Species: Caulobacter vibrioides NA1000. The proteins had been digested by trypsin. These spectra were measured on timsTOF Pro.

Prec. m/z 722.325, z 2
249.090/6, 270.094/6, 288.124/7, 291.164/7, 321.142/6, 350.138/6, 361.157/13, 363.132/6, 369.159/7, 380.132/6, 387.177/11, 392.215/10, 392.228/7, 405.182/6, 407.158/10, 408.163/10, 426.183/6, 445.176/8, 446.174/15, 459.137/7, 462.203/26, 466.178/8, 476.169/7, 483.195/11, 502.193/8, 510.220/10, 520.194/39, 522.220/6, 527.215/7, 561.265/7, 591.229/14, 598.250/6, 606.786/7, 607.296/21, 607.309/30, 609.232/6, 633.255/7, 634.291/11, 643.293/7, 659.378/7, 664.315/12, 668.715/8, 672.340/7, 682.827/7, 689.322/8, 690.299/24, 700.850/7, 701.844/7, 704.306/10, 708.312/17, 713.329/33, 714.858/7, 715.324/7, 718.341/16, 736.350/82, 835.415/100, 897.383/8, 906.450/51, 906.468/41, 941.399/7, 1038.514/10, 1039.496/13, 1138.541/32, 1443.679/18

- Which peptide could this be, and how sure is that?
  GTM[+15.9949]TMAVESAGTSGK
Conf.: almost certain
Alternatives: none found

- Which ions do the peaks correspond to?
  249.090 -> int. TM[+15.9949], 291.164 -> y3, 350.138 -> int. TM[+15.9949]T, 380.132 -> int. M[+15.9949]TM, 392.215 -> y4, 407.158 -> b4, 520.194 -> b5-H2O, 561.265 -> y12-NH3^2, 591.229 -> b6-H2O, 607.309 -> y7, 609.232 -> b6, 634.291 -> y13-H2O^2, 643.293 -> y13^2, 690.299 -> b7-H2O, 708.312 -> b7, 713.329 -> parent-H2O^2, 718.341 -> y8-H2O, 736.350 -> y8, 835.415 -> y9, 906.450 -> y10, 1138.541 -> y12

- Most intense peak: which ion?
  The peak at m/z 835.415 is y9: the last 9 residues (VESAGTSGK), charge 1+.